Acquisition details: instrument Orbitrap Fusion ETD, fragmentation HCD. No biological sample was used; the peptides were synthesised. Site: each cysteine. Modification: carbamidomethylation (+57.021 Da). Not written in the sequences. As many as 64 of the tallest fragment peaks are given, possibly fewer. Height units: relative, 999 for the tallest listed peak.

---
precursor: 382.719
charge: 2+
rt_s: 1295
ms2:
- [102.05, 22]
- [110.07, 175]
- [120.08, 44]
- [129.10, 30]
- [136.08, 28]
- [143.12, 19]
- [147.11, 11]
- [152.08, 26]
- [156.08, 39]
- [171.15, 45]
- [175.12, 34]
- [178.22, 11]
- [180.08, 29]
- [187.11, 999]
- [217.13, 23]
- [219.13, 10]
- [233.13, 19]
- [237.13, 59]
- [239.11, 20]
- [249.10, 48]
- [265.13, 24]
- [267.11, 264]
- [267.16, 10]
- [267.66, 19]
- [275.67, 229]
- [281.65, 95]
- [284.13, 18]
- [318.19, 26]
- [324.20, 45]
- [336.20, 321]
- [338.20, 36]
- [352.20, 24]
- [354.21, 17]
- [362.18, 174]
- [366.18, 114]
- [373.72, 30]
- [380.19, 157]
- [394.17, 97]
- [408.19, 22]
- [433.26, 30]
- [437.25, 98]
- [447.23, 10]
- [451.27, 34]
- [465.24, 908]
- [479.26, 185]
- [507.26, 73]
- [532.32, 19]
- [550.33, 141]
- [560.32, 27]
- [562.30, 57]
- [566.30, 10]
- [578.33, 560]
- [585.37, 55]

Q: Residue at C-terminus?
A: Alanine, i.e. A.

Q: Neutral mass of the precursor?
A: A neutral mass of 763.423 Da follows from (m/z − 1.00728) × 2.

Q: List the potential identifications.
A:
1. VVHELPA - very strong, 99%

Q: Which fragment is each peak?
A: 187.11 y2 +PA, 336.20 b3 +VVH, 465.24 b4 +E, 233.13 b4 2+, 578.33 b5 +L, 338.20 b6 2+ +P, 318.19 b3-H2O, 447.23 b4-H2O, 560.32 b5-H2O, 171.15 a2, 437.25 a4, 550.33 a5, 237.13 int(VH), 239.11 int(HE-CO), 249.10 int(HE-H2O), 267.11 int(HE), 362.18 int(HEL-H2O), 366.18 int(VHE), 380.19 int(HEL), 479.26 int(VHEL), 102.05 imm(E), 110.07 imm(H)

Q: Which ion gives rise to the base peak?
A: Ion: y2. m/z: 187.11. Corresponds to the last 2 residues (PA), charge 1+.